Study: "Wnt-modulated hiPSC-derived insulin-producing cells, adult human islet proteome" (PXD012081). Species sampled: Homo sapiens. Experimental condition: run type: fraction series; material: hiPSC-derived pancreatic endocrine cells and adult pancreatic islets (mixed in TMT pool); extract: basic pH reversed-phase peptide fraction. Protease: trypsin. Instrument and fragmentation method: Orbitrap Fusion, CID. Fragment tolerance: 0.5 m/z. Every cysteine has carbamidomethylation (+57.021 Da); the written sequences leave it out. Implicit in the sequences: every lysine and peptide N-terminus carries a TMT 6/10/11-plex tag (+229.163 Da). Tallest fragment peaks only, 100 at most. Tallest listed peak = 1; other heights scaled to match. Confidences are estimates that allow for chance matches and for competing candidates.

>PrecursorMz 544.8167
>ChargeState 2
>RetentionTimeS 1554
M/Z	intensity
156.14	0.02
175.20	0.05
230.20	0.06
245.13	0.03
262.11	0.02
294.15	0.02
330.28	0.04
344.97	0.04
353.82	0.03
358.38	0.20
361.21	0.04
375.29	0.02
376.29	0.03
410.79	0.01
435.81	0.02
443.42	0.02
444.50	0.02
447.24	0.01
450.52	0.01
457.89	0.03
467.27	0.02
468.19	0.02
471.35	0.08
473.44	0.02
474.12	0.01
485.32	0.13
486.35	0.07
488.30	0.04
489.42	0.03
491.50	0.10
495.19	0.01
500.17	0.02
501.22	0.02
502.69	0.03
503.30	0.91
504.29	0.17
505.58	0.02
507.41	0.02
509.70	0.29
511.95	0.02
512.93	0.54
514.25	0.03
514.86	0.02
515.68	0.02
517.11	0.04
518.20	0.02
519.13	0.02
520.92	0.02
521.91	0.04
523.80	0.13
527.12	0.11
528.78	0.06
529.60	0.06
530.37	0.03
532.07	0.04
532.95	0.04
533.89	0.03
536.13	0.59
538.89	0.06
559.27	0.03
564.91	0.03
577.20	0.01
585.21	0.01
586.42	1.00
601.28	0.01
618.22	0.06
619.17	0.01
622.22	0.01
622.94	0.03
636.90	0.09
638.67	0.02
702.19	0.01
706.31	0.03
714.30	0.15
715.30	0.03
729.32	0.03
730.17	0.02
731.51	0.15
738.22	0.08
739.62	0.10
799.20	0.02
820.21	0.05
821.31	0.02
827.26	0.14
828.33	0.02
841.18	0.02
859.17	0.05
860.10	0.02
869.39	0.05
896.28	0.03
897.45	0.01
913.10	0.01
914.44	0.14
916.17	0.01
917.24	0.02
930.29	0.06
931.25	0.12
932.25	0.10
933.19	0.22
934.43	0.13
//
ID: QLDQLSR, 99%
Molecular formula: C43[13C]4H82N13[15N]O15
Calculated monoisotopic mass: 1087.6189 Da
Error: -0.0 ppm
Intensity explained: 50%
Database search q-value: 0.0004
Source protein: SCY1-like protein 2 (SCYL2, Q6P3W7)
Protein positions: 281-287
Protein's organism: Homo sapiens
Measured neutral mass: 1087.619 Da
Fragment matches:
y1+ 175.20
y3+ 375.29
y4+ 503.30
y5+ 618.22
y6+ 731.51
b1+ 358.38
b2+ 471.35
b3+ 586.42
b5+ 827.26
b6+ 914.44
y2-NH3+ 245.13
y4-H2O+ 485.32
a1+ 330.28
b4+ or y6-NH3+ 714.30
p-H2O++ 536.13
y4+ isotope 504.29
y5+ isotope 619.17
b5+ isotope 828.33